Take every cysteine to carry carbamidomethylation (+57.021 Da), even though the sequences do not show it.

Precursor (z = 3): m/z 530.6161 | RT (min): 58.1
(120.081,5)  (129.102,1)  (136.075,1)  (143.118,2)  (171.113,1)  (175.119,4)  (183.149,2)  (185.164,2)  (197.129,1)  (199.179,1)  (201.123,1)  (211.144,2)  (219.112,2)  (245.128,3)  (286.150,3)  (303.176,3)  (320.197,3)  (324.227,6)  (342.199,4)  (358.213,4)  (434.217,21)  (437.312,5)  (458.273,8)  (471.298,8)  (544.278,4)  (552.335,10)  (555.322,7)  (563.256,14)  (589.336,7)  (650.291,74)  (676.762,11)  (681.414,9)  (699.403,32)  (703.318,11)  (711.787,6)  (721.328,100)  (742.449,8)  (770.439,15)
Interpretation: FPILLDAVASEMQR (confidence 0.99)
PTMs: none
Calculated monoisotopic mass: 1588.8283 Da
Error: -1.2 ppm
Matched intensity: 84%
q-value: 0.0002
Source protein: FAD-binding domain-containing protein (PPAR00522_LOCUS5801, A0A7S0UUD0)
Residues: 424-437
Stretches of unproven order: F1-P2, L5-D6
Fragment matches: 721.328 = y6+; 650.291 = y5+; 699.403 = b6+; 434.217 = y3+; 770.439 = b7+; 563.256 = y4+; 703.318 = y6-H2O+; 552.335 = int. PILLD; 742.449 = a7+; 471.298 = b4+; 324.227 = int. PIL; 437.312 = int. PILL; 120.081 = imm(F); 175.119 = y1+; 358.213 = b3+; 342.199 = int. LLD; 303.176 = y2+; 286.150 = y2-NH3+; 245.128 = b2+; 211.144 = int. PI; 183.149 = int. PI-CO; 143.118 = int. AV-CO; 171.113 = int. AV

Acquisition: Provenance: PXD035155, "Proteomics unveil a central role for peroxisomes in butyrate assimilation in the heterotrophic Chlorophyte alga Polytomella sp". The biological material was derived from Polytomella sp. SAG 198.80. Enzyme used for proteolysis: trypsin. Instrument for these spectra: Q Exactive HF.